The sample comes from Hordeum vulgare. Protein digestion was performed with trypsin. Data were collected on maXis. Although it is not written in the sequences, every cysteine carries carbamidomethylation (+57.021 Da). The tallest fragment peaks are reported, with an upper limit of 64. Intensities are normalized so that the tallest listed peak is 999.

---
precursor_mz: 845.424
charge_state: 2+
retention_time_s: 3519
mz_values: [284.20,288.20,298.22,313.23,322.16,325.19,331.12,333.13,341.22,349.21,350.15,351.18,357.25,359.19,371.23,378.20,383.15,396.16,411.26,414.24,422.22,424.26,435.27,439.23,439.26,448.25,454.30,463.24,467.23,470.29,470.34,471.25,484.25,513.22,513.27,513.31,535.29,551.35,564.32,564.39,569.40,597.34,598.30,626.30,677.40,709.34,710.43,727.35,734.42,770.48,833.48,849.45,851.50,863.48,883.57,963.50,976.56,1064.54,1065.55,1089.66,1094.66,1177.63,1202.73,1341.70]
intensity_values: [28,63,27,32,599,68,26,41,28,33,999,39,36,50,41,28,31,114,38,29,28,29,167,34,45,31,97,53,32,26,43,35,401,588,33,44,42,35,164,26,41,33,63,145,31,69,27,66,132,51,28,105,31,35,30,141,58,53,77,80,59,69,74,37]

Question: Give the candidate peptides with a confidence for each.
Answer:
1. YWYLTNDGIEFLR [confident]

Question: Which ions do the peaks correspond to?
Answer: {"288.20": "y2", "435.27": "y3", "564.32": "y4", "677.40": "y5", "734.42": "y6", "849.45": "y7", "963.50": "y8", "1064.54": "y9", "1177.63": "y10", "350.15": "b2", "513.22": "b3", "626.30": "b4", "727.35": "b5", "709.34": "b5-H2O", "322.16": "a2", "598.30": "a4", "378.20": "int YLT", "463.24": "int WYL"}

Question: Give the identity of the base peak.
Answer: That peak, m/z 350.15, is b2: the first 2 residues (YW), charge 1+.